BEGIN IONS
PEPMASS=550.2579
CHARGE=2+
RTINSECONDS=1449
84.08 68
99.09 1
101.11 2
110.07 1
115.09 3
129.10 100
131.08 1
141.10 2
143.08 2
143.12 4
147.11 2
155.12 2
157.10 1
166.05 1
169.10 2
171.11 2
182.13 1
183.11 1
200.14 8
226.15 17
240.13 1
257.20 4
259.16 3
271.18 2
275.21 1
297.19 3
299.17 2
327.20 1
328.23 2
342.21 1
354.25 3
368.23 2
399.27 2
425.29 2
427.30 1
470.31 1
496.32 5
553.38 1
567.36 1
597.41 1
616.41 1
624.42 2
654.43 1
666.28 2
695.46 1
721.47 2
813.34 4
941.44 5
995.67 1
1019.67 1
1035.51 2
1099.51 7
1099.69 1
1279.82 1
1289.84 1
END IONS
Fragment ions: y1 +M[Oxidation] (166.05) | y5 (666.28) | y6 +F (813.34) | y7 +K (941.44) | a2 (131.08) | parent (1099.51) | imm. K-NH3 (84.08) | imm. K (101.11)
Likeliest peptide: SAKFNEKEM[Oxidation] - moderate
Neutral mass: 1098.501 Da

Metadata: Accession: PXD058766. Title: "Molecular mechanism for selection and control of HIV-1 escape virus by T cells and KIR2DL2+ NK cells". Organisms in this study: Homo sapiens and Human immunodeficiency virus 1. The sample: strain: CD4.221-C*12:02; material: B lymphoblastoid cells; treatment: HIV-1 NL4-3 PolV472A infection; genotype: virus Pol V472A mutant; time: 3 days post infection; extract: HLA class I peptides (W6/32 immunoprecipitation); fraction: even fraction pool. Protease: none. Note that the instrument was Q Exactive HF.